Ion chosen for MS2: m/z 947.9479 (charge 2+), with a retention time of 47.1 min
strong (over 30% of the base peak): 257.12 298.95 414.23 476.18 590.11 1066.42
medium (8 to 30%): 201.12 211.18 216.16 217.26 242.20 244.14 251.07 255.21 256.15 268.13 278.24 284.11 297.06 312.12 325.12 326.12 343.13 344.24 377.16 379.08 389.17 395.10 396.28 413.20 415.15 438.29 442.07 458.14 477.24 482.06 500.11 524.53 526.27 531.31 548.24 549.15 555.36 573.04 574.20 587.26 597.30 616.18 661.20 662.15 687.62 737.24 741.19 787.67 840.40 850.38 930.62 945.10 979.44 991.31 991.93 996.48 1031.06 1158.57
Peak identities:
ion	m/z
y2 +MK	278.24
y3 +T	379.08
y4 +P	476.18
y5 +N	590.11
y6 +F	737.24
y7 +I	850.38
y8 +E	979.44
y9 +S	1066.42
b3 +AGQ	257.12
b4 +S	344.24
b12	1158.57
y4-H2O	458.14
b5-H2O	413.20
b5-NH3	414.23
b6-H2O	500.11
b7-NH3	616.18
b5-NH3 13C	415.15
y4 13C	477.24
Best candidate: AGQSSSDPVSEIFNPTMK
Chance of being right: 0.99
Mass error: +1.8 ppm | Bond coverage: 10 of 17 | Neutral mass: 1893.881 Da | Residues whose order the peaks leave open: A1-Q3, S5-V9, M17-K18

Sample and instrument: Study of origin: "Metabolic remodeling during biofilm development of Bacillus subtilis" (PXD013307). The sample was prepared from Bacillus subtilis subsp. subtilis NCIB 3610 = ATCC 6051 = DSM 10. Proteins were digested with trypsin. The fragmentation method was HCD. Fragment m/z values are accurate only to about 0.5.